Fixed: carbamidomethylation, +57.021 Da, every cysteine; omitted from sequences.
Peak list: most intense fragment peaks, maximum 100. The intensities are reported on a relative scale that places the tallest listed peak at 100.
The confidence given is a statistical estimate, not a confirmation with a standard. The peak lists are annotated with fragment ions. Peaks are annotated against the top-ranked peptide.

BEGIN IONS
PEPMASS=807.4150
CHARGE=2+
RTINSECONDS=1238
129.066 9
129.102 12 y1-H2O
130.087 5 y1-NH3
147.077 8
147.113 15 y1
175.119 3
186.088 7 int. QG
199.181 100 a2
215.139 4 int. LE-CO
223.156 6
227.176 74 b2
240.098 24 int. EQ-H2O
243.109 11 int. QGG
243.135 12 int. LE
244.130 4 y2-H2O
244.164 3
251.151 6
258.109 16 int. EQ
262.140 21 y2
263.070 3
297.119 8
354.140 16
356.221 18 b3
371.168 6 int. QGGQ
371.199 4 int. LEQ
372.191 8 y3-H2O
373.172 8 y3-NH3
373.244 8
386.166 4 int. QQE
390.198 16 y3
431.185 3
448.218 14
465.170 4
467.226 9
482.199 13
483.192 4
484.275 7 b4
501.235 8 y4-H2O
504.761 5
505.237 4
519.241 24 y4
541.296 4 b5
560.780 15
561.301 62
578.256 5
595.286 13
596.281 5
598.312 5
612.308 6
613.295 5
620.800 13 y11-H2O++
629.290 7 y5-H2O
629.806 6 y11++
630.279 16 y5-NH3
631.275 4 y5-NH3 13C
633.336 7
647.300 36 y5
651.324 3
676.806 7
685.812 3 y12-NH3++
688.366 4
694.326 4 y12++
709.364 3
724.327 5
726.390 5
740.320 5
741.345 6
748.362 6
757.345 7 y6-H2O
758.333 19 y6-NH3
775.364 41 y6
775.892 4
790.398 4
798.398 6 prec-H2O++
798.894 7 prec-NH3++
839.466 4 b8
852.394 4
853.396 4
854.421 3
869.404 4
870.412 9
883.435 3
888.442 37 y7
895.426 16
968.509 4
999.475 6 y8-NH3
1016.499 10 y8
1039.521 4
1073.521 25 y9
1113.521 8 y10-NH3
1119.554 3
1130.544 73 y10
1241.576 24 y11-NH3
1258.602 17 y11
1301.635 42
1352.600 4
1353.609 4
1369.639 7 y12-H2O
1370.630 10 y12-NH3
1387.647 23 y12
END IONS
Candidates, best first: {"LLEQGGQLQQEQDK": "99%"}
Modifications: none | Calculated monoisotopic mass: 1612.8057 Da | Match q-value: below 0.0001 | Protein: Miniconductance mechanosensitive channel MscM (mscM, A0A6L9JP19) | Protein positions: 118-131 | Species: Photorhabdus laumondii | Precursor neutral mass: 1612.815 Da | Residues whose order the peaks leave open: none

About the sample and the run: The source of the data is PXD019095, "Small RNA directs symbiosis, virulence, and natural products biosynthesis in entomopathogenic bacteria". In terms of species, the sample is from Photorhabdus laumondii. Digestion of the proteins employed trypsin. Source instrument: Q Exactive.